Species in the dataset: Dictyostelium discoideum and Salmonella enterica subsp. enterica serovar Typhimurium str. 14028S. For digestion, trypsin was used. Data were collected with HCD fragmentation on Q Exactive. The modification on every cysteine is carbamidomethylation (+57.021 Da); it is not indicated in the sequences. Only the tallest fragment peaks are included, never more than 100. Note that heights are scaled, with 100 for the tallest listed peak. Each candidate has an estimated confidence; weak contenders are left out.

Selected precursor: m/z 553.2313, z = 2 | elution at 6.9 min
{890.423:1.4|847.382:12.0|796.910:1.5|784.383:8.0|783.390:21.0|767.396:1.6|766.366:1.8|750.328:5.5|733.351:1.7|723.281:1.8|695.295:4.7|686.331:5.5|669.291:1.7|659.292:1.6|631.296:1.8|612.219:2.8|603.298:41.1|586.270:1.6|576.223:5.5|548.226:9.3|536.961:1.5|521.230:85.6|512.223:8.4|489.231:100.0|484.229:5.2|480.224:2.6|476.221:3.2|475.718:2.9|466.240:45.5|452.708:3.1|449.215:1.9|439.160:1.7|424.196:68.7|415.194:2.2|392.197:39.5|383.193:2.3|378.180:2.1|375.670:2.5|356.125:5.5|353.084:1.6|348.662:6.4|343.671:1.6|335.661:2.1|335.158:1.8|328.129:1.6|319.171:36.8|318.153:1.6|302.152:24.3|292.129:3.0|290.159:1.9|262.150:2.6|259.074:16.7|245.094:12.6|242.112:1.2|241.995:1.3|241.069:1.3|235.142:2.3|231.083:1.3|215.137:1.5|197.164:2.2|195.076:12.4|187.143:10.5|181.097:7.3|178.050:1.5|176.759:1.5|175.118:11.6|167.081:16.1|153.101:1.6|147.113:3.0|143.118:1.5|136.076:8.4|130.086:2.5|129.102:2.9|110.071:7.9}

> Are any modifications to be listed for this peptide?
Affirmative: cyclisation to pyroglutamate on the N-terminus, oxidation on M2 and oxidation on M4.

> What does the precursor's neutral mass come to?
Taking the proton mass 1.00728 off the m/z and then multiplying by 2 gives 1104.448 Da.

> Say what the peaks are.
175.118	y1
262.150	y2
319.171	y3
466.240	y4
603.298	y5
302.152	y5++
750.328	y6
375.670	y6++
847.382	y7
424.196	y7++
259.074	b2
356.125	b3
449.215	y4-NH3
586.270	y5-NH3
686.331	y6-CH4SO
343.671	y6-CH4SO++
783.390	y7-CH4SO
392.197	y7-CH4SO++
415.194	y7-H2O++
195.076	b2-CH4SO
292.129	b3-CH4SO
439.160	b4-CH4SO
576.223	b5-CH4SO
328.129	a3
521.230	precursor-CH4SO++
110.071	imm H

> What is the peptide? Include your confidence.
{"[-17.0265]-QM[+15.9949]PM[+15.9949]HFGSR": 0.99}

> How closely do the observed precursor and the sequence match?
The calculated m/z equals 553.2313; accordingly, the error equals 0.0 ppm.

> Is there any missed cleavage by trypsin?
No.